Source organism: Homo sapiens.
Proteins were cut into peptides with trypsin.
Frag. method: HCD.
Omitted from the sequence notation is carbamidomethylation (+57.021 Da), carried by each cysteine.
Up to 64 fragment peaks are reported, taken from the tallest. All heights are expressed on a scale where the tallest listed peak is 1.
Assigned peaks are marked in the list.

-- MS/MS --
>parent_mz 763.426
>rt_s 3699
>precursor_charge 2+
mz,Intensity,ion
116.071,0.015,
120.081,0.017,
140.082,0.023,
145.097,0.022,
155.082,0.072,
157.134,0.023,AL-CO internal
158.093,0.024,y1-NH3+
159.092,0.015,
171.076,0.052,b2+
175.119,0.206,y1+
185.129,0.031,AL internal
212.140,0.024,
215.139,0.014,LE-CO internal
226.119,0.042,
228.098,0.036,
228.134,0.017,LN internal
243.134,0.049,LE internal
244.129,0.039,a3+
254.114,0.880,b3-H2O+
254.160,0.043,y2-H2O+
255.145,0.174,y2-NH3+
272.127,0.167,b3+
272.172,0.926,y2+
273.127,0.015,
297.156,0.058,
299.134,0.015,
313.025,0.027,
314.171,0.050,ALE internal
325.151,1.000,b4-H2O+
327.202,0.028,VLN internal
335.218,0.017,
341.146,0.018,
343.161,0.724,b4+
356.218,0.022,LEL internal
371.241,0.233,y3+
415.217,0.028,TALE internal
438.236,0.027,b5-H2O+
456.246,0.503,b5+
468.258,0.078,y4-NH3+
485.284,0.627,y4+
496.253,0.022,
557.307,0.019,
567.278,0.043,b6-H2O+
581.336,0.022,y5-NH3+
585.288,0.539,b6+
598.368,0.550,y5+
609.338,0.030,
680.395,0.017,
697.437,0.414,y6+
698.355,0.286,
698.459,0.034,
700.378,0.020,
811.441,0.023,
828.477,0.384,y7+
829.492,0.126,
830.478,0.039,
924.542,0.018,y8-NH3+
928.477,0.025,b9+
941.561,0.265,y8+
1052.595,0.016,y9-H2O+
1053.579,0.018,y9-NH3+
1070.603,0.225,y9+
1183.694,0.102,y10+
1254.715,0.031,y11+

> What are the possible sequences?
(+42.01)-GATALELMVLNVPR
How sure: 99%

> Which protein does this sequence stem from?
Coagulation factor VII (F7, P08709), residues 351 to 364.

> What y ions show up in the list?
y1, y2, y3, y4, y5, y6, y7, y8, y9, y10 and y11.

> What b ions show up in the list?
b2, b3, b4, b5, b6 and b9.